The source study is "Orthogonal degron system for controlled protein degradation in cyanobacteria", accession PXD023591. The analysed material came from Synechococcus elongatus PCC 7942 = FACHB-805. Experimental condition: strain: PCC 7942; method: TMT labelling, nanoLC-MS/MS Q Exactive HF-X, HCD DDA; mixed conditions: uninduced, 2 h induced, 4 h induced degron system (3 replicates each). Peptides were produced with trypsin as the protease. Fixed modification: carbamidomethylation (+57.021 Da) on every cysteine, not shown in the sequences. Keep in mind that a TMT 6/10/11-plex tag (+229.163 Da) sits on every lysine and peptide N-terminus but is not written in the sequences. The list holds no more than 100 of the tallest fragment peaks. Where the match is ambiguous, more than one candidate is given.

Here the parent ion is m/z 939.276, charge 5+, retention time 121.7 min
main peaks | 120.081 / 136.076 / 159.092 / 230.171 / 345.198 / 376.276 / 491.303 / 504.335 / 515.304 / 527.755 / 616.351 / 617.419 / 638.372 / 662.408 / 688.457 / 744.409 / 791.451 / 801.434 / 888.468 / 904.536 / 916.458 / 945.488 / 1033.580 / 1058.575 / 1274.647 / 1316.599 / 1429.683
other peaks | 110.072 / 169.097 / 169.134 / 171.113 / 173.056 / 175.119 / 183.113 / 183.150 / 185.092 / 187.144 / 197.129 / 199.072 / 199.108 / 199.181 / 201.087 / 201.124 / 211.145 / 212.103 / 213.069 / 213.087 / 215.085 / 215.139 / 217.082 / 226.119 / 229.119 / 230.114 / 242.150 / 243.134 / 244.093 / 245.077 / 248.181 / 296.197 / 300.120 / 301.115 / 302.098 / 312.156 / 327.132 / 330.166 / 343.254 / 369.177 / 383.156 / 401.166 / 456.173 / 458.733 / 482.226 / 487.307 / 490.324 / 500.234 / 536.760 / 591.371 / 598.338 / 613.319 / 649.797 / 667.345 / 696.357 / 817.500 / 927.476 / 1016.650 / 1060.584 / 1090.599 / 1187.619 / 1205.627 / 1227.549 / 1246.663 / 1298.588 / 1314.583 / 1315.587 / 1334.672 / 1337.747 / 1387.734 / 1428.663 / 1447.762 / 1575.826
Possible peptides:
1. IFTAEIEGNELQPSDTVLTLDVDPDNEFNWNEEALQK [90%]
Elemental formula: C202[13C]8H321N47[15N]2O72
Calculated monoisotopic mass: 4691.3172 Da
Cleavages seen: 15 of 36
Organism: Synechococcus elongatus
Measured neutral mass: 4691.344 Da
Residues whose order the peaks leave open: N9-N29, N31-E32
What each peak is:
120.081 → imm F
159.092 → imm W
230.171 → tag ion
300.120 → internal PSD
301.115 → internal EGN
312.156 → internal VDP
327.132 → internal PDN
330.166 → internal TLD
343.254 → b_1
376.276 → y_1
401.166 → internal PSDT
456.173 → internal PDNE
487.307 → y_2-NH3
490.324 → b_2
500.234 → internal PSDTV
504.335 → y_2
591.371 → b_3
613.319 → internal PSDTVL
617.419 → y_3
662.408 → b_4
688.457 → y_4
791.451 → b_5
817.500 → y_5
904.536 → b_6
1033.580 → b_7
1060.584 → y_7
1090.599 → b_8
1187.619 → b_9-NH3
1246.663 → y_8